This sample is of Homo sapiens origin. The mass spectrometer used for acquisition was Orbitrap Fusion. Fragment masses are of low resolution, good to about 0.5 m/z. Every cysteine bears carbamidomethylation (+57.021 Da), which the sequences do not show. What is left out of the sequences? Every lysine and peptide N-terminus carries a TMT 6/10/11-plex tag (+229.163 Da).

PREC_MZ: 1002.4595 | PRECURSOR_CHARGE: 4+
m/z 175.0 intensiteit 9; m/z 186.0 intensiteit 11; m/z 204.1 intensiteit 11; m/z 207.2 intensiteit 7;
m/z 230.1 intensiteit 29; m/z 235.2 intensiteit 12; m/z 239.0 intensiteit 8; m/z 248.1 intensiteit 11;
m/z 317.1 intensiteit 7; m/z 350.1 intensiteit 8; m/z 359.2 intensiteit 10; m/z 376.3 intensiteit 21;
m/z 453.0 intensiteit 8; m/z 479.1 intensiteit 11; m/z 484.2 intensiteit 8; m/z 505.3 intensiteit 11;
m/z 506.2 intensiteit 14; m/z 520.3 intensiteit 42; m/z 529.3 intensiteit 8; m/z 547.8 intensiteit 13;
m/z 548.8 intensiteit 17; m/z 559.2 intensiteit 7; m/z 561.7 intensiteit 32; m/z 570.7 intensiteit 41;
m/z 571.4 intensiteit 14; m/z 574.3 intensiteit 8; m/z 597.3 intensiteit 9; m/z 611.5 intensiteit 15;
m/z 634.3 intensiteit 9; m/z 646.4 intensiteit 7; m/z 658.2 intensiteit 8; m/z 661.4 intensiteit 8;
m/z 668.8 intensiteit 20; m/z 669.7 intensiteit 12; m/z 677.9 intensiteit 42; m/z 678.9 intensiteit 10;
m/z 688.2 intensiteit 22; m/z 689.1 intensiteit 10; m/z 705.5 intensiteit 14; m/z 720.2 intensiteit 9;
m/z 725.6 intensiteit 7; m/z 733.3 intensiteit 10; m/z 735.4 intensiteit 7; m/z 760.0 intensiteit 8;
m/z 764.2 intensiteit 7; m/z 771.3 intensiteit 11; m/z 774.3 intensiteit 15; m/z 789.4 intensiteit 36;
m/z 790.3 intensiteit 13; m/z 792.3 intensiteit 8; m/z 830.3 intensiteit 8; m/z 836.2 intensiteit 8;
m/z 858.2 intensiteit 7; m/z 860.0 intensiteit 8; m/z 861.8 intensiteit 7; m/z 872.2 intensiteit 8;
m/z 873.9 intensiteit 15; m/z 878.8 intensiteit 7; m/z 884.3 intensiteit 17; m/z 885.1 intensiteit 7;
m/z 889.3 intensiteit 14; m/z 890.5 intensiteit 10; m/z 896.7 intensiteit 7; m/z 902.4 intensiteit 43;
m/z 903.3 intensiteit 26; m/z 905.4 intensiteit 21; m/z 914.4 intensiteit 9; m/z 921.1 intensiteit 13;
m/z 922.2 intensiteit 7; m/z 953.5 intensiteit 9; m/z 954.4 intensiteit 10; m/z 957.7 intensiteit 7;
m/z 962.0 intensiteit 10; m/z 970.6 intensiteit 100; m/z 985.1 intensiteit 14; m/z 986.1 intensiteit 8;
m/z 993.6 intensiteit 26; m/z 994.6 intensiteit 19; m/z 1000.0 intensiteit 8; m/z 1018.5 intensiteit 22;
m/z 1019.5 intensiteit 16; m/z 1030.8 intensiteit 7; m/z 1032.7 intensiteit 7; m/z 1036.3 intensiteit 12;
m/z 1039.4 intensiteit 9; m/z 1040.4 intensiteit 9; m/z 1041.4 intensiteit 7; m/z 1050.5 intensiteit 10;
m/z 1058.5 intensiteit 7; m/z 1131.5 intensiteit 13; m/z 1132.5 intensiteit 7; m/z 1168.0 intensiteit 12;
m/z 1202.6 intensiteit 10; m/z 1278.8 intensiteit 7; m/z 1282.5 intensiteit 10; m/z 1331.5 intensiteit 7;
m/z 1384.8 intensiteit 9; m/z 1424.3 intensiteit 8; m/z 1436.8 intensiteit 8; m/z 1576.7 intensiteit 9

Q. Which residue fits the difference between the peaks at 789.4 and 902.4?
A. Taking the difference yields 113.0, in agreement with leucine or isoleucine (L/I), residue mass 113.1.

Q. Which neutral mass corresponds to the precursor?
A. The m/z less the proton mass (1.00728), all multiplied by 4, is 4005.809 Da.

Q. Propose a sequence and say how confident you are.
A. SLEETLHTVDLSSDDDLPHDEEALEDS[Phospho]AEEK [0.95]

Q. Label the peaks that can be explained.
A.
b1	317.1
y1-NH3	359.2
y1	376.3
y2	505.3
b7^2+	520.3
b3	559.2
b8^2+	570.7
y3	634.3
b10^2+	677.9
b4	688.2
b4 isotope	689.1
y4	705.5
b5-H2O	771.3
y5-H3PO4	774.3
b5	789.4
b5 isotope	790.3
y5	872.2
y6-H3PO4	889.3
y6-H3PO4 isotope	890.5
b6	902.4
b6 isotope	903.3
y14^2+	954.4
y15-H3PO4^2+	962.0
b16-H2O^2+	985.1
y7-H3PO4	1018.5
y7-H3PO4 isotope	1019.5
b7	1039.4
b17^2+	1050.5
y8-H3PO4	1131.5
y8-H3PO4 isotope	1132.5
y9-H3PO4	1202.6
y9-H2O	1282.5
y10-H3PO4	1331.5
y22^2+	1384.8

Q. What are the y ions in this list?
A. y1, y2, y3, y4, y5, y14 and y22.

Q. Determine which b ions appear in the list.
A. b1, b3, b4, b5, b6, b7, b8, b10 and b17.

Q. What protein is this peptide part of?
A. Caveolae-associated protein 2 (CAVIN2, O95810), residues 192 to 222.